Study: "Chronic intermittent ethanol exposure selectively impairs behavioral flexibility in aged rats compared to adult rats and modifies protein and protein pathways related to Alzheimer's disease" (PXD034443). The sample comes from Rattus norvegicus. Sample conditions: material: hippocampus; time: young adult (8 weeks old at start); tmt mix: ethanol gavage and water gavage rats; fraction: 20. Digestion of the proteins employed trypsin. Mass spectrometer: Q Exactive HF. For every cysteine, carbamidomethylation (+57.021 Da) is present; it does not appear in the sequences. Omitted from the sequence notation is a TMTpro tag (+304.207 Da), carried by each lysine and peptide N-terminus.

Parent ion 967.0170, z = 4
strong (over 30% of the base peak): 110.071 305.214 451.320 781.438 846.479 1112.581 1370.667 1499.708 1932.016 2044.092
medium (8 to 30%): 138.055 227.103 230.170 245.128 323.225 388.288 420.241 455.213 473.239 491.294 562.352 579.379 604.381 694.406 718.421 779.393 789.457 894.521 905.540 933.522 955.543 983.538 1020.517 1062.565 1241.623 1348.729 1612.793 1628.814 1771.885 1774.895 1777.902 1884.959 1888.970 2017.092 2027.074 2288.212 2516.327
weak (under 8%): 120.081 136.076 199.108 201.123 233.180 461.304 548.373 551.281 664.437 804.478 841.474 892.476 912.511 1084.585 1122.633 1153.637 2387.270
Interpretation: WINAGHEEEELKPFVEPELDISDQK (0.99)
Molecular formula: C156[13C]21H273N35[15N]6O54; Monoisotopic mass: 3864.0403 Da; Error: -0.4 ppm; Matched intensity: 60%; Bond coverage: 18 of 24; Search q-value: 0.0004; From protein: MAP/microtubule affinity-regulating kinase 3 (Mark3, Q8VHF0); Residues the ladder does not order: K12-E16, P17-E18, L19-D20
Peak identities: 110.071 (H immonium) | 120.081 (F immonium) | 199.108 (int. EP-CO) | 201.123 (int. IS) | 227.103 (int. EP) | 245.128 (int. PF) | 305.214 (intact tag) | 451.320 (y1) | 455.213 (int. VEPE) | 473.239 (int. PFVE) | 491.294 (b1) | 562.352 (y2-NH3) | 579.379 (y2) | 604.381 (b2) | 694.406 (y3) | 718.421 (b3) | 781.438 (y4) | 789.457 (b4) | 804.478 (int. EELK) | 846.479 (b5) | 894.521 (y5) | 955.543 (a6) | 983.538 (b6) | 1062.565 (b13-H2O^2) | 1084.585 (a7) | 1112.581 (b7) | 1122.633 (y7) | 1241.623 (b8) | 1348.729 (y9) | 1370.667 (b9) | 1499.708 (b10) | 1612.793 (b11) | 2027.074 (b12-H2O)